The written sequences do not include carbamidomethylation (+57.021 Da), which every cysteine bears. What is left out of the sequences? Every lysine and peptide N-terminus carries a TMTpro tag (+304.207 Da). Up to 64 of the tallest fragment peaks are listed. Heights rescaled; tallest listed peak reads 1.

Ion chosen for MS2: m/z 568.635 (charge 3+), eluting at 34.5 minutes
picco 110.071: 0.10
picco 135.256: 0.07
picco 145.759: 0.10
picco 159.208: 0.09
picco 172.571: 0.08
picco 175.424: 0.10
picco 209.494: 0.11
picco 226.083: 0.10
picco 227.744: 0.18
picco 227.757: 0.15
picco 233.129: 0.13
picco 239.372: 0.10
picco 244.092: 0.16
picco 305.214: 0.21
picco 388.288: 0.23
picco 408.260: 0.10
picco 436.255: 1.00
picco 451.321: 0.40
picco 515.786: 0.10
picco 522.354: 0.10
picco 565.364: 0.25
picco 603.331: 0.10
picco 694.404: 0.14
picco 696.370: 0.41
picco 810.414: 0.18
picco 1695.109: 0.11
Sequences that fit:
  MPYNEAENK, probability 99%
Modifications: only the fixed ones
Molecular formula: C62[13C]14H120N14[15N]4O23S
Calculated mass: 1702.8846 Da
Share of listed intensity explained: 62%
Protein match: tRNA dimethylallyltransferase (TRIT1, Q9H3H1)
Position in protein: 383-391
Species: Homo sapiens
Observed mass: 1702.883 Da
Explained peaks: {"y1+": 451.321, "y2+": 565.364, "y3+": 694.404, "b1+": 436.255, "b3+": 696.370, "b4+": 810.414, "a1+": 408.260, "int(NE-H2O)": 226.083, "int(NE)": 244.092, "tag ion": 305.214}

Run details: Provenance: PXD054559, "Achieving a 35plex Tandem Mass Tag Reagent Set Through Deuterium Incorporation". The sample was prepared from Homo sapiens. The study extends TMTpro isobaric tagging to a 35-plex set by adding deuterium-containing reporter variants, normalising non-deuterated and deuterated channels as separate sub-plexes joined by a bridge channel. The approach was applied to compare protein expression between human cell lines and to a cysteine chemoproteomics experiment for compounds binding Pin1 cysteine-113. Conditions of this sample: material: cells. For digestion, trypsin was used. Ion dissociation was performed by HCD.